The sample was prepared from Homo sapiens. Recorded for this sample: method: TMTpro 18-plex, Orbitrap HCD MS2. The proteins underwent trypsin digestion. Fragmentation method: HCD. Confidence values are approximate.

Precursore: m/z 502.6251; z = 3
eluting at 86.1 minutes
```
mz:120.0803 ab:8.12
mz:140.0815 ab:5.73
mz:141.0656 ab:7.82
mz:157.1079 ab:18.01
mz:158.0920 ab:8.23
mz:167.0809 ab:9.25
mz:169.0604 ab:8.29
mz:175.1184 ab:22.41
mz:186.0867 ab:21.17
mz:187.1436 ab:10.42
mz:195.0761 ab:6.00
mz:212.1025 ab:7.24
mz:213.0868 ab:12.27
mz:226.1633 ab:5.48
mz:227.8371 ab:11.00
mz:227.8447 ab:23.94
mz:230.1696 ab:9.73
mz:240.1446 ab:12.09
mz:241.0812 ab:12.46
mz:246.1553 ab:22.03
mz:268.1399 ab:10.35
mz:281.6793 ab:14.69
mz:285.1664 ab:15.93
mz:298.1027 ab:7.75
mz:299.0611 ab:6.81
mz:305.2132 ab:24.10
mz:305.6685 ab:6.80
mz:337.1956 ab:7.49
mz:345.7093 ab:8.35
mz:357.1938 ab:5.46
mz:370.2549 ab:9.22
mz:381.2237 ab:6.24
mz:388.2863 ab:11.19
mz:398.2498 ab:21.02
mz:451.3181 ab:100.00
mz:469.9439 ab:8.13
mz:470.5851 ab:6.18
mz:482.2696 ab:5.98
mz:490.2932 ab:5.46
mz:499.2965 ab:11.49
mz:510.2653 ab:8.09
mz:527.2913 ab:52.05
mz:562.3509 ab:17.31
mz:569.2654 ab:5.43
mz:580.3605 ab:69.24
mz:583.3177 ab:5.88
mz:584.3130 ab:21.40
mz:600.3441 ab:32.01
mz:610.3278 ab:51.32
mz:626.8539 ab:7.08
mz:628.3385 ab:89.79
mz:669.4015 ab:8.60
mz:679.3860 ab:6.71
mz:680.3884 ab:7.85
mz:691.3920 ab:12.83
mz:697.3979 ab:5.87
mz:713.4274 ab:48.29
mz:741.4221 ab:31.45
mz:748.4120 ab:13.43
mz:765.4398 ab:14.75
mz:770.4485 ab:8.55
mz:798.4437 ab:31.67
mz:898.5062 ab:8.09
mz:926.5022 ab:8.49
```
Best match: RQLETLGQEK[+304.2071]
Probability correct: 99%
Modified residues: a TMTpro tag on K10
Formula: C58[13C]7H113N17[15N]2O21
Calculated mass: 1504.8534 Da
Precursor error: +0.0 ppm
Share of listed intensity explained: 70%
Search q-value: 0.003
Protein: Keratin, type II cytoskeletal 8 (KRT8, P05787)
Protein's organism: Homo sapiens
What each peak is: 158.0920 [int(GQ-CO)]; 186.0867 [int(GQ)]; 226.1633 [y1++]; 268.1399 [b2-NH3]; 281.6793 [y2-H2O++]; 285.1664 [b2]; 305.2132 [whole tag]; 305.6685 [b5-H2O++]; 345.7093 [y3-H2O++]; 370.2549 [a3]; 381.2237 [b3-NH3]; 398.2498 [b3]; 451.3181 [y1]; 490.2932 [y6++]; 499.2965 [a4]; 510.2653 [b4-NH3]; 527.2913 [b4]; 562.3509 [y2-H2O]; 580.3605 [y2]; 600.3441 [a5]; 610.3278 [b5-H2O]; 628.3385 [b5]; 691.3920 [y3-NH3]; 713.4274 [a6]; 741.4221 [b6]; 748.4120 [y4-NH3]; 765.4398 [y4]; 770.4485 [a7]; 798.4437 [b7]; 898.5062 [a8]; 926.5022 [b8]